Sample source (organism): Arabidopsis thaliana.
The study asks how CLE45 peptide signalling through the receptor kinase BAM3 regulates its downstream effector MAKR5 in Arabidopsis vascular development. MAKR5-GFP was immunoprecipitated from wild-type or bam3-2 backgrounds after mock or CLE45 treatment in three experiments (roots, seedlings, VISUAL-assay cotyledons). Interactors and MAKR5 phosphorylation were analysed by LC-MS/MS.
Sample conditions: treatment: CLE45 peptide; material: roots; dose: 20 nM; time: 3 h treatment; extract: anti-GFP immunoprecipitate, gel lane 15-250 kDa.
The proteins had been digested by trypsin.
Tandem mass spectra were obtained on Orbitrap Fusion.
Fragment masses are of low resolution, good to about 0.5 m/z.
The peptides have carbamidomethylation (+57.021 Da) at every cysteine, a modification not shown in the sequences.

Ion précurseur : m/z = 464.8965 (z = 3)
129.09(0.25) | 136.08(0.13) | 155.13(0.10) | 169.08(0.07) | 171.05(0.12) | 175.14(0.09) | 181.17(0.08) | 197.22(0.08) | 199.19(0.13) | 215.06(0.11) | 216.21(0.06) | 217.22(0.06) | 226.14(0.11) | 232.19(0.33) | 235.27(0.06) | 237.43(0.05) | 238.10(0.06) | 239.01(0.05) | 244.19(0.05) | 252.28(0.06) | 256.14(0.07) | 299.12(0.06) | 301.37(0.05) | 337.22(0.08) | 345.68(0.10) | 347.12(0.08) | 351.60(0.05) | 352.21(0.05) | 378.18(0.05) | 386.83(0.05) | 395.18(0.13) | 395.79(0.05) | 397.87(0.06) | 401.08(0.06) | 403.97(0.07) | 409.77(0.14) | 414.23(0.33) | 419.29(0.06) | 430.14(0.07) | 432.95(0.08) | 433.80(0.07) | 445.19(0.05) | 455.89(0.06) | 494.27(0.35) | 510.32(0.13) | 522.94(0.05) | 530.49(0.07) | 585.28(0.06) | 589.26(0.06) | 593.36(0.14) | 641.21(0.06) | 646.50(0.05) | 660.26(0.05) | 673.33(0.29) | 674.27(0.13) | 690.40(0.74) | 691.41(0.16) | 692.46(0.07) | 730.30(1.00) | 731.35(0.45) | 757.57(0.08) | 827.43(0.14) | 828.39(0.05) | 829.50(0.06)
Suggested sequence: SQDEDKPVVYGR (prob. 99%)
Modifications: none | Elemental formula: C59H93N17O22 | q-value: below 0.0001 | Neutral mass: 1391.668 Da | Order not fixed by the main ion series: S1-Q2, D3-D5
Marked peaks: y1 = 175.14, y2 = 232.19, y3 = 395.18, y4 = 494.27, y5 = 593.36, y6 = 690.40, y6^2 = 345.68, y7^2 = 409.77, y10^2 = 589.26, b6^2 = 352.21, y2-NH3 = 215.06, y3-NH3 = 378.18, y6-NH3 = 673.33, imm(Y) = 136.08, y6-NH3 iso1 = 674.27, y6 iso1 = 691.41